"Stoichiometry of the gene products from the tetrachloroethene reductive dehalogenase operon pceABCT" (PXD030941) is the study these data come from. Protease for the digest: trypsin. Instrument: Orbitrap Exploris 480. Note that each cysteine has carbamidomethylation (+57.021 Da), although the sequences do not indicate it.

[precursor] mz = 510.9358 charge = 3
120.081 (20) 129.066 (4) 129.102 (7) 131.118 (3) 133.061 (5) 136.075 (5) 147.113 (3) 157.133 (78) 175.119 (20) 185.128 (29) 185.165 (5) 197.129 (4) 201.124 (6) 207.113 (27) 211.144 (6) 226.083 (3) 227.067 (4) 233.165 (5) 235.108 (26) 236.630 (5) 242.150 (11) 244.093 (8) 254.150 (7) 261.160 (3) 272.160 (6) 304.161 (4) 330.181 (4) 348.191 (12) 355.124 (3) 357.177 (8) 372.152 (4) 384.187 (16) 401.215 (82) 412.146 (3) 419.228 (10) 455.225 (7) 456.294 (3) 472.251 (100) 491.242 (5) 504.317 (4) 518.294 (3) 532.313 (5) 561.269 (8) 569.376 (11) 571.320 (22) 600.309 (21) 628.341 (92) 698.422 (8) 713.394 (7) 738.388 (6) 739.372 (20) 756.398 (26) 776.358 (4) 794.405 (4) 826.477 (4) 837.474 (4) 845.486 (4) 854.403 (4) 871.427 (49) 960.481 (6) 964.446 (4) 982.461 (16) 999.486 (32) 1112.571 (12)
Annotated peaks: 472.251 is y(4) | 628.341 is y(6) | 401.215 is y(3) | 157.133 is a(2) | 871.427 is y(8) | 999.486 is y(9) | 185.128 is b(2) | 207.113 is internal-SF-CO | 235.108 is internal-SF | 756.398 is y(7) | 571.320 is y(5) | 739.372 is y(7)-NH3 | 175.119 is y(1) | 120.081 is imm. F | 982.461 is y(9)-NH3 | 384.187 is y(3)-NH3 | 348.191 is internal-ISF | 1112.571 is y(10) | 242.150 is internal-LQ | 419.228 is b(4) | 244.093 is internal-QD | 357.177 is internal-LQD | 254.150 is b(3)-H2O | 455.225 is y(4)-NH3 | 272.160 is b(3) | 201.124 is internal-IS | 960.481 is b(9) | 738.388 is y(7)-H2O | 532.313 is b(5) | 491.242 is y(9)-H2O++ | 233.165 is internal-FL-CO | 236.630 is y(4)++ | 304.161 is y(2) | 372.152 is internal-QDQ | 854.403 is y(8)-NH3 | 330.181 is internal-ISF-H2O | 504.317 is a(5) | 261.160 is internal-FL
Sequences that fit:
1. AISFLQDQGVAPER - 99%
Elemental formula: C67H107N19O22; Intensity explained: 85%; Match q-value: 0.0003; Precursor neutral mass: 1529.786 Da